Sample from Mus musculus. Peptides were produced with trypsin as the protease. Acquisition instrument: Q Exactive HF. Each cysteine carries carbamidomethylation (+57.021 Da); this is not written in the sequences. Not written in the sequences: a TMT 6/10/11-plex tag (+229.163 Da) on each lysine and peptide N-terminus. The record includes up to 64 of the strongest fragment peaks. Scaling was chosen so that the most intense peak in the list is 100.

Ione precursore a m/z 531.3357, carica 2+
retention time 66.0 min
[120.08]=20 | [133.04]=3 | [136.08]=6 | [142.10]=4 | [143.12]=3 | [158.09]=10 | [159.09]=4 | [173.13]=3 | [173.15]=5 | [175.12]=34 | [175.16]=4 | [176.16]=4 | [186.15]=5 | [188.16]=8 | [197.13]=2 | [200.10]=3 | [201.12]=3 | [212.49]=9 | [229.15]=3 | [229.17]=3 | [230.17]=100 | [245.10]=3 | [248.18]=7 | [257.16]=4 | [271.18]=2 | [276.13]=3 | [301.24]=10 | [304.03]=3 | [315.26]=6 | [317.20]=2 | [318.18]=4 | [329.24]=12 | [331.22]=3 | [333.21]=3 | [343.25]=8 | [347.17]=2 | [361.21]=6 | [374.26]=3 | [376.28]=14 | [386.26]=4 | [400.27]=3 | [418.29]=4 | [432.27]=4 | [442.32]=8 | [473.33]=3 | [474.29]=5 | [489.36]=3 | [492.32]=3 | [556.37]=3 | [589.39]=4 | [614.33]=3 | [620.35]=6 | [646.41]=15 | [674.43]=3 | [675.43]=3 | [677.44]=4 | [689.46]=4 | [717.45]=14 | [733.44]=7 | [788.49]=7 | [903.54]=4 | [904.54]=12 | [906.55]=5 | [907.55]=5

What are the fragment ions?
175.12 is y1 | 620.35 is y6 | 733.44 is y7 | 329.24 is b1 | 442.32 is b2 | 589.39 is b3 | 646.41 is b4 | 717.45 is b5 | 788.49 is b6 | 158.09 is y1-17 | 257.16 is y2-17 | 301.24 is a1 | 689.46 is a5 | 200.10 is internal-GAA | 276.13 is internal-FGA | 318.18 is internal-LFG | 347.17 is internal-FGAA | 120.08 is immonium F | 230.17 is cleaved tag

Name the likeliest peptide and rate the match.
VLFGAAVR (99%)